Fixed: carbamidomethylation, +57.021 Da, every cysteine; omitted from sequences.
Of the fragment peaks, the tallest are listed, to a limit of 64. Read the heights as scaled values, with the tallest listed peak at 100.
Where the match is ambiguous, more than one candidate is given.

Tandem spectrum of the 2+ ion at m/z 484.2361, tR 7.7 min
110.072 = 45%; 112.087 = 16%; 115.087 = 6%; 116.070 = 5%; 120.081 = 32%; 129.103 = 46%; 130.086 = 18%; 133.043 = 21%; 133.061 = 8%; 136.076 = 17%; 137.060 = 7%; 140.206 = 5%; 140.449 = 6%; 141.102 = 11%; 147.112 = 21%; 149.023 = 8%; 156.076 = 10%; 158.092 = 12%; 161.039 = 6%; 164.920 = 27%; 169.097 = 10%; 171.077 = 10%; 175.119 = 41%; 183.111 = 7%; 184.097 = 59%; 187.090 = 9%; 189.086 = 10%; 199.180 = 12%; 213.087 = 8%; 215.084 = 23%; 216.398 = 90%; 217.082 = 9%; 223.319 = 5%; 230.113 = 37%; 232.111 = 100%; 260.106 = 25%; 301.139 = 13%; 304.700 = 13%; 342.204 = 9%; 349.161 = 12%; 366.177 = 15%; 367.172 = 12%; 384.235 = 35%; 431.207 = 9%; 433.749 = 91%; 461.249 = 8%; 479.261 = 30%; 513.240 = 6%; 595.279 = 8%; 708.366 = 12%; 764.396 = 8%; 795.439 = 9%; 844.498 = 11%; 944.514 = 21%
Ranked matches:
* CVIK[Succinyl]HPN, probability 0.75
* something unlisted, probability 0.25
Observed mass: 966.458 Da
Peak assignments:
232.111,a2+
110.072,immonium H
230.113,y2+
479.261,internal IK[Succinyl]H
260.106,b2+
133.043,a1+
708.366,y5+
367.172,y3+
349.161,y3-H2O+
213.087,y2-NH3+
595.279,y4+
133.061,y1+

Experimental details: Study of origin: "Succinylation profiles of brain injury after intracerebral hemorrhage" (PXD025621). The sample was taken from Mus musculus. Sample details: strain: C57BL/6; material: brain tissue; treatment: sham (saline injection); time: 3 days after surgery; extract: succinyllysine-enriched peptides. Protein digestion was performed with trypsin. Acquired on Q Exactive HF with HCD.